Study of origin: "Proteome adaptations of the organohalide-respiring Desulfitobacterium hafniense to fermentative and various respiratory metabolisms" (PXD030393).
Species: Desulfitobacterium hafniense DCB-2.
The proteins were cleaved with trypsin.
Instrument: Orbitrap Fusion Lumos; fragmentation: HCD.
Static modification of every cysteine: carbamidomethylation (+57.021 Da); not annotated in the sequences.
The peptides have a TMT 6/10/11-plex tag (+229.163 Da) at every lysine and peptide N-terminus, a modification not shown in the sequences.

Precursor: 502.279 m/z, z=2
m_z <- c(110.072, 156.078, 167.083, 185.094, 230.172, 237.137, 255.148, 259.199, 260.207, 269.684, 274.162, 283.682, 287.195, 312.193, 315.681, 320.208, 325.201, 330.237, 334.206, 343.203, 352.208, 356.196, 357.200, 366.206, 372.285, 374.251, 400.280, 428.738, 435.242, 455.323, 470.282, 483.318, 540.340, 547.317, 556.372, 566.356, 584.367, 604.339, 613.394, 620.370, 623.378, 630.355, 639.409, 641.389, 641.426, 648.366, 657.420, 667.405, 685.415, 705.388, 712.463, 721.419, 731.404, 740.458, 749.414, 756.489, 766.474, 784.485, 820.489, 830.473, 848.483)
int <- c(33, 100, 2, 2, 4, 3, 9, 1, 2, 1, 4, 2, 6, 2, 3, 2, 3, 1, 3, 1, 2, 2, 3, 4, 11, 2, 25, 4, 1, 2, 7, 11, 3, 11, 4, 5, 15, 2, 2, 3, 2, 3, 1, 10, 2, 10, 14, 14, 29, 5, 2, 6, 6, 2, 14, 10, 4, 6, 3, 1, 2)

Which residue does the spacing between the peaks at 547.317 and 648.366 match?
Here the gap is 101.049, a match for threonine (T) with its residue mass of 101.048.

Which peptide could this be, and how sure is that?
  GLM(ox)TTVH (0.99)

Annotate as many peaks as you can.
110.07 -> imm. H, 156.08 -> y1, 230.17 -> tag ion, 237.14 -> y2-H2O, 255.15 -> y2, 259.20 -> a1, 287.20 -> b1, 356.20 -> y3, 372.29 -> a2, 400.28 -> b2, 470.28 -> prec-CH4SO++, 483.32 -> b3-CH4SO, 547.32 -> b3, 584.37 -> b4-CH4SO, 620.37 -> a4, 630.36 -> b4-H2O, 648.37 -> b4, 685.42 -> b5-CH4SO, 721.42 -> a5, 731.40 -> b5-H2O, 749.41 -> b5, 784.49 -> b6-CH4SO, 820.49 -> a6, 830.47 -> b6-H2O, 848.48 -> b6

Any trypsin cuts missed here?
Missed cleavages: none.

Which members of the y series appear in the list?
y1, y2 and y3.

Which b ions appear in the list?
b1, b2, b3, b4, b5 and b6.

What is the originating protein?
Glyceraldehyde-3-phosphate dehydrogenase (Dhaf_2781, B8FX86), residues 173 to 179.